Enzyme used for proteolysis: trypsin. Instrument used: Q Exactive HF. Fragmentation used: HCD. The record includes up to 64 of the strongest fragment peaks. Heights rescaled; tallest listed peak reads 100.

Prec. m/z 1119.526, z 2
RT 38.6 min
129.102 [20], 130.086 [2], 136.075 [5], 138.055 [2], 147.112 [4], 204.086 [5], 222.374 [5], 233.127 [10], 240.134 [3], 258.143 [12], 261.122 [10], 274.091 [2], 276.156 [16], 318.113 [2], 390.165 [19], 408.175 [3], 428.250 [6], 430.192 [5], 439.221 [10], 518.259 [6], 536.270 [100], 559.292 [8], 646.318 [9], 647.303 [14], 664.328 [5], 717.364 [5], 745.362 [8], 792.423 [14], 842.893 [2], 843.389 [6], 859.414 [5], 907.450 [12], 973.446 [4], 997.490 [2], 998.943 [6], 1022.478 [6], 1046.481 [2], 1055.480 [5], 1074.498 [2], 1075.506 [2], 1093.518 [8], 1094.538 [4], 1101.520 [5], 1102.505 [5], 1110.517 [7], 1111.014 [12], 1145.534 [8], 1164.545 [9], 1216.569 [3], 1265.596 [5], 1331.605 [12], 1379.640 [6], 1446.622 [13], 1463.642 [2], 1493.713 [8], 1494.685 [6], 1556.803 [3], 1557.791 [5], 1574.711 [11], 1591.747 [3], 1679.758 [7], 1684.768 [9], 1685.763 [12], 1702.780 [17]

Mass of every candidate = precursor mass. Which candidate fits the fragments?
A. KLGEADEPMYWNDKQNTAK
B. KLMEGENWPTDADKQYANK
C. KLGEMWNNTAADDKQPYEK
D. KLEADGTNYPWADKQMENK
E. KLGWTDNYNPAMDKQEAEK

Answer: C

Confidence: 0.99
Assigned peaks:
ion	m/z
y1-H2O	129.102
y1-NH3	130.086
imm Y	136.075
y1	147.112
PY-CO internal	233.127
y2-H2O	258.143
PY internal	261.122
y2	276.156
GEM internal	318.113
PYE internal	390.165
b4	428.250
ADDK internal	430.192
y3	439.221
y4-H2O	518.259
y4	536.270
b5	559.292
y5-H2O	646.318
y5-NH3	647.303
y5	664.328
b6	745.362
y6	792.423
b15-H2O++	842.893
b15-NH3++	843.389
b7	859.414
y7	907.450
b8	973.446
y17++	998.943
y8	1022.478
b18++	1046.481
y18++	1055.480
b9	1074.498
y9-H2O	1075.506
y9	1093.518
precursor-H2O++	1110.517
precursor-NH3++	1111.014
b10	1145.534
y10	1164.545
b11	1216.569
y11	1265.596
b12	1331.605
y12	1379.640
b13	1446.622
y13	1493.713
b14	1574.711
y14	1679.758
b15-H2O	1684.768
b15-NH3	1685.763
b15	1702.780